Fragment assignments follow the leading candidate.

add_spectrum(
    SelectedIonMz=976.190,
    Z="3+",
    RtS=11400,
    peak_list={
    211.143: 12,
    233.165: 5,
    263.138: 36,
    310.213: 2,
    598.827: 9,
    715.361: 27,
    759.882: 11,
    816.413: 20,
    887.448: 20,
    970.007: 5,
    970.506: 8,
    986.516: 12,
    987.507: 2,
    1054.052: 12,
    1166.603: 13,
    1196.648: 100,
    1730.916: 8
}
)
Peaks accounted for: 211.143 = internal-PL | 233.165 = a2 | 310.213 = internal-LVP | 598.827 = y11++ | 715.361 = y6 | 759.882 = b13++ | 816.413 = y7 | 887.448 = y8 | 970.506 = precursor-NH3+++ | 986.516 = y9 | 1196.648 = y11 | 1730.916 = b15
Sequence: FINTMTQKPTVEQLVPLVATPDQDLK - about even

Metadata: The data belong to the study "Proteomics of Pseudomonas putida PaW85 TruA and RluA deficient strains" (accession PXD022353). The specimen is from Pseudomonas putida KT2440. Sample conditions: strain: PaW85 (KT2440 isogenic); material: whole cells; genotype: wild type; medium: M9 glucose + casamino acids; time: mid-log phase. The digesting enzyme was trypsin. Instrument for these spectra: LTQ Orbitrap XL.